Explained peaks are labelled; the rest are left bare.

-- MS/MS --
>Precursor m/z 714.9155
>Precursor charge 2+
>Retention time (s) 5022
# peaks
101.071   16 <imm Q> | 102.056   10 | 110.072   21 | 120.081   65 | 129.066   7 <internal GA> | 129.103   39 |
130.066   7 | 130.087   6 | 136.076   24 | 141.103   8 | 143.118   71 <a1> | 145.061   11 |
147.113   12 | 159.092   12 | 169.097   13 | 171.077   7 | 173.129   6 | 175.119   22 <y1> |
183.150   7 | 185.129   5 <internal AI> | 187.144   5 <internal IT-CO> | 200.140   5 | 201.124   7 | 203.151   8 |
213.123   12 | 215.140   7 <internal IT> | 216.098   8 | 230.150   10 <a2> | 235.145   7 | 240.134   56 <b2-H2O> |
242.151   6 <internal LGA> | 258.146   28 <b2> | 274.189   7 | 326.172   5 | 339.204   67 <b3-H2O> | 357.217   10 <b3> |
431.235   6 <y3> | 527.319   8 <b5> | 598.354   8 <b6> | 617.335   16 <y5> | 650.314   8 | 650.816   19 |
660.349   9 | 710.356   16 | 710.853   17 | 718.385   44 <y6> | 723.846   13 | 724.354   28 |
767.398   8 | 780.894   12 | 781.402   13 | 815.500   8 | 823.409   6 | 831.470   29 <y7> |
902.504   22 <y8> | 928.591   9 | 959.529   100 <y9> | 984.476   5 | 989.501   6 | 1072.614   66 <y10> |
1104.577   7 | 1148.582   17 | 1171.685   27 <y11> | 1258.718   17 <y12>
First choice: [+57.0215]-LSVLGAITSVQQR, highly likely
Formula: C61H109N19O20; Calculated mass: 1427.8096 Da; Share of listed intensity explained: 56%; Cleavages seen: 10 of 12; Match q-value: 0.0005; Protein match: Eukaryotic peptide chain release factor subunit 1 (ETF1, P62495); Location: 69-81; Precursor neutral mass: 1427.816 Da; Residues whose order the peaks leave open: S9-V10

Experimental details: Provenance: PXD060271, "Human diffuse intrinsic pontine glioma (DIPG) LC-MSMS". This one is from Homo sapiens. Whole cell lysates pulled down with anti-Flag affinity gel; eluates run on SDS-PAGE, Coomassie-stained, all bands excised and in-gel digested; LC-MS/MS on Q Exactive HF; proteins searched against human UniProt at 1% FDR. Digestion was done with trypsin. Instrument = Q Exactive HF; fragmentation = HCD.